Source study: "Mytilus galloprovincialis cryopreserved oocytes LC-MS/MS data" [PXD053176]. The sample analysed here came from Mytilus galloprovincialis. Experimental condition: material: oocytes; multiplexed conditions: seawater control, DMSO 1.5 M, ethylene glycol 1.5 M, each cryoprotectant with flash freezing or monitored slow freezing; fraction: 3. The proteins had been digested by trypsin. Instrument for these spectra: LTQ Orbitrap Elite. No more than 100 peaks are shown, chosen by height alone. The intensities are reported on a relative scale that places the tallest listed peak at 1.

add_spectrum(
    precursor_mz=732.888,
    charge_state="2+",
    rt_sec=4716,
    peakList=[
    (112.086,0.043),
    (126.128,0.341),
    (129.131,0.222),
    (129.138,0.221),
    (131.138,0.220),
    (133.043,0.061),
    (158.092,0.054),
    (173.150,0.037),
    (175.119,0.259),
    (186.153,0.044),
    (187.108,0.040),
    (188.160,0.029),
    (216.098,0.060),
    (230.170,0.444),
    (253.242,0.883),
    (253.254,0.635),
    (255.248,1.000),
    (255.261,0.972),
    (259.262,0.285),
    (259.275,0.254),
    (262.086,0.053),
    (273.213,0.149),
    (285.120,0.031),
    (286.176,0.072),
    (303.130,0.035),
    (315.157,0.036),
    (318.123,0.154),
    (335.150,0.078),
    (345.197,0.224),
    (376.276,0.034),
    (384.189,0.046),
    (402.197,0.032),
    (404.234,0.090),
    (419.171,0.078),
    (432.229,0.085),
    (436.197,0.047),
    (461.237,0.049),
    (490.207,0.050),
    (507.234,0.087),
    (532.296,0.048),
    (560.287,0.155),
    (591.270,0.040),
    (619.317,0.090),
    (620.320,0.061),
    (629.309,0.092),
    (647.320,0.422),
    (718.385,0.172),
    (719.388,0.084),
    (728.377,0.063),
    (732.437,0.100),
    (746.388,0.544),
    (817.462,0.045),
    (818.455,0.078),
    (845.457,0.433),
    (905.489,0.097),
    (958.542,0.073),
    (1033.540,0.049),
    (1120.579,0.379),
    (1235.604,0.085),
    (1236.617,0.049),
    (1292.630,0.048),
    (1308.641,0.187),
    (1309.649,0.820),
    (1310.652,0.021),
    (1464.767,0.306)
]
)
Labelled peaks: 175.12 y1 +R, 335.15 y2 +C(cam), 436.20 y3 +T, 507.23 y4 +A, 818.46 y7 +VVI, 905.49 y8 +S, 1033.54 y9 +Q, 1120.58 y10 +S, 345.20 b1 +(tmt)-D, 432.23 b2 +S, 560.29 b3 +Q, 647.32 b4 +S, 746.39 b5 +V, 845.46 b6 +V, 958.54 b7 +I, 158.09 y1-NH3, 318.12 y2-NH3, 419.17 y3-NH3, 490.21 y4-NH3, 629.31 b4-H2O, 728.38 b5-H2O, 404.23 a2, 532.30 a3, 817.46 a6, 1464.77 parent, 285.12 int SQS-H2O, 286.18 int SVV, 303.13 int SQS, 402.20 int SQSV, 112.09 R-NH3 immonium, 133.04 C(cam) immonium, 230.17 tag ion, 126.13 reporter ion, 129.13 reporter ion, 129.14 reporter ion, 131.14 reporter ion
Peptide call: (tmt)-DSQSVVIATC(cam)R
P(correct): 99%
PTMs: a TMT 6/10/11-plex tag on the N-terminus and carbamidomethylation on C10
Monoisotopic mass: 1463.7605 Da
Share of listed intensity explained: 47%
Protein's organism: Mytilus galloprovincialis
Neutral mass: 1463.761 Da